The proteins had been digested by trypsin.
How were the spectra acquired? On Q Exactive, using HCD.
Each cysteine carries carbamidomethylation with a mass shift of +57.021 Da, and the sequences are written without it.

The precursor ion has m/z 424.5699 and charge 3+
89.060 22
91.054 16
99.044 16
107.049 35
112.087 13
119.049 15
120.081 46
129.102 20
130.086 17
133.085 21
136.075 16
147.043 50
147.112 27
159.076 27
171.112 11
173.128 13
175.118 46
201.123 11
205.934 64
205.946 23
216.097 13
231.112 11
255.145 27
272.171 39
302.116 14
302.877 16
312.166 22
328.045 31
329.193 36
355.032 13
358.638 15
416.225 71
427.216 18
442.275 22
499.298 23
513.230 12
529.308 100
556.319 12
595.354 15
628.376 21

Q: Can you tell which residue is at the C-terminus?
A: Arginine (R).

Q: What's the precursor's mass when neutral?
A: 1270.688 Da, which is the difference m/z − 1.00728 multiplied by 3.

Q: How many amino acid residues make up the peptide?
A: The peptide is 13 residues long.

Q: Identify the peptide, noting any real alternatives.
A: TGGLDSLVLSPGR - almost certain

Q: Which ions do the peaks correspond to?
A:
112.087 → imm. R-NH3
159.076 → b2
175.118 → y1
216.097 → b3
312.166 → y3-NH3
329.193 → y3
416.225 → y4
513.230 → b6-H2O
529.308 → y5
628.376 → y6

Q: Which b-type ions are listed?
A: b2 and b3.

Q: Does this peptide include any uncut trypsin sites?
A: Zero.